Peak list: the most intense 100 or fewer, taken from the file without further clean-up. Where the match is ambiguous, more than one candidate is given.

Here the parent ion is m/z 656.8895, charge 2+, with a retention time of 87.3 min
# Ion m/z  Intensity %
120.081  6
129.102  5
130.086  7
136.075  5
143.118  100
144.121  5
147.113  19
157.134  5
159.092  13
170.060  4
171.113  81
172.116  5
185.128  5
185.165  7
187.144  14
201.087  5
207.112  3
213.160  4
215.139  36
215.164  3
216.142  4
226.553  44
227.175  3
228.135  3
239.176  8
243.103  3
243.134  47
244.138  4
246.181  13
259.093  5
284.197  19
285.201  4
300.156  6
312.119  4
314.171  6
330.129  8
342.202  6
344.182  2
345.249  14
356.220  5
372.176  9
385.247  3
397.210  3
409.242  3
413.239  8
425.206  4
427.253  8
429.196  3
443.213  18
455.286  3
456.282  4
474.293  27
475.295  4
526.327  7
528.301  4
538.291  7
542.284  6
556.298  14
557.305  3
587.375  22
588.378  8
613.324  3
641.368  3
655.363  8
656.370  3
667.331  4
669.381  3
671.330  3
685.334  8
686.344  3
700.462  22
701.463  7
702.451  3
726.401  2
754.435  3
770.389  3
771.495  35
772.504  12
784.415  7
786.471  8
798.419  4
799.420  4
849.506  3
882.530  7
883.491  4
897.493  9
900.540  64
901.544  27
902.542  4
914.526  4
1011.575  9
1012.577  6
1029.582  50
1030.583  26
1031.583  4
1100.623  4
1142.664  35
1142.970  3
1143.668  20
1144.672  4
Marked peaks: 147.113 y1 +K; 246.181 y2 +V; 345.249 y3 +V; 474.293 y4 +E; 587.375 y5 +I; 700.462 y6 +L; 771.495 y7 +A; 900.540 y8 +E; 1029.582 y9 +E; 1142.664 y10 +L; 171.113 b2 +AV; 284.197 b3 +L; 413.239 b4 +E; 542.284 b5 +E; 613.324 b6 +A; 726.401 b7 +L; 129.102 y1-H2O; 130.086 y1-NH3; 456.282 y4-H2O; 882.530 y8-H2O; 1011.575 y9-H2O; 143.118 a2; 385.247 a4; 157.134 AL-CO internal; 185.128 AL internal; 185.165 VL-CO internal; 201.087 EA internal; 213.160 VL internal; 215.139 LE-CO internal; 227.175 LI internal; 243.134 LE internal; 259.093 EE internal; 312.119 EEA-H2O internal; 314.171 EAL internal; 330.129 EEA internal; 342.202 VLE internal; 356.220 LIE internal; 372.176 LEE internal; 427.253 EALI internal; 443.213 LEEA internal; 455.286 LIEV internal; 144.121 a2 13C; 172.116 b2 13C; 216.142 LE-CO internal 13C; 244.138 LE internal 13C; 285.201 b3 13C; 475.295 y4 13C; 588.378 y5 13C; 701.463 y6 13C; 772.504 y7 13C; 901.544 y8 13C; 902.542 y8 13C2; 1012.577 y9-H2O 13C; 1030.583 y9 13C; 1031.583 y9 13C2; 1143.668 y10 13C; 1144.672 y10 13C2
Interpretation: AVLEEALIEVVK
ID confidence: 0.99
Chemical formula: C60H105N13O19; Error: -0.4 ppm; Matched intensity: 78%; Bond coverage: 10 of 11; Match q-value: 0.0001; Source protein: Uncharacterized stress-induced protein (Ferpe_1961, H9UER6); Neutral mass: 1311.764 Da; Residues the ladder does not order: A1-V2

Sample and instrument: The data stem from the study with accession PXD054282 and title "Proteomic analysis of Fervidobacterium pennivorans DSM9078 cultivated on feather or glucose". Sample species: Fervidobacterium pennivorans DSM 9078. Recorded for this sample: strain: DSM 9078; genome: CP003260. Proteolytic enzyme: trypsin. Note that the instrument was Orbitrap Exploris 480.